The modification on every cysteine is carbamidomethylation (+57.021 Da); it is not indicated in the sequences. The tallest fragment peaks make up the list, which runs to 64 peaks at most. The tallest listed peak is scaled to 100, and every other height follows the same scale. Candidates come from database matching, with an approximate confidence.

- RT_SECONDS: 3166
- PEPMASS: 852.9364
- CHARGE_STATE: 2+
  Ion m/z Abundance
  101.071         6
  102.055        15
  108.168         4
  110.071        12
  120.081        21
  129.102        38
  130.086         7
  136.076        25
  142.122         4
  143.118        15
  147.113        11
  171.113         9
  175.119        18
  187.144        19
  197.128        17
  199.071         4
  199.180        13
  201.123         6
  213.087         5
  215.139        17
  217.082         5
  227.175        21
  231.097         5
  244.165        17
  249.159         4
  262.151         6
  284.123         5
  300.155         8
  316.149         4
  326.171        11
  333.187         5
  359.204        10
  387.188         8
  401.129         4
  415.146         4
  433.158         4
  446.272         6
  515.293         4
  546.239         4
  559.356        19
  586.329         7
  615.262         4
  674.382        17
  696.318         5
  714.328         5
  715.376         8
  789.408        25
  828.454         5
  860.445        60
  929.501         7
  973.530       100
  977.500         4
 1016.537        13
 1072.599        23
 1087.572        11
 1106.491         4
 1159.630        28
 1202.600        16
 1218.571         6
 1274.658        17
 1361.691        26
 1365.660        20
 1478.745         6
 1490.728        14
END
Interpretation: LTESDSVLADDILASR
Confidence: high
Modifications: none
Monoisotopic mass: 1703.8578 Da
Precursor mass error: +0.3 ppm
Explained intensity: 61%
Backbone bonds with an ion: 14 of 15
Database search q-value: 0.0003
Protein: Serine/threonine-protein kinase LMTK2 (LMTK2, Q8IWU2)
Location: 896-911
Order taken from the database: L1-T2
Fragment annotation: y(1) (175.119) | y(2) (262.151) | y(3) (333.187) | y(4) (446.272) | y(5) (559.356) | y(6) (674.382) | y(7) (789.408) | y(8) (860.445) | y(9) (973.530) | y(10) (1072.599) | y(11) (1159.630) | y(12) (1274.658) | y(13) (1361.691) | y(14) (1490.728) | b(2) (215.139) | b(5) (546.239) | b(2)-H2O (197.128) | b(3)-H2O (326.171) | b(6)-H2O (615.262) | b(7)-H2O (714.328) | a(2) (187.144) | int ES-H2O (199.071) | int IL-CO (199.180) | int TE-H2O (213.087) | int ES (217.082) | int IL (227.175) | int TE (231.097) | int LAD (300.155) | int TESD (433.158) | E immonium (102.055)

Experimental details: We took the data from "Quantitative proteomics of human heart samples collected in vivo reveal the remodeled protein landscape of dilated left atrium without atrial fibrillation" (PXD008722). The biological material was derived from Homo sapiens. Recorded for this sample: material: right atrium biopsy; clinical group: mitral valve regurgitation; fraction: 1. enzyme=trypsin. Fragmentation: HCD; instrument: Q Exactive.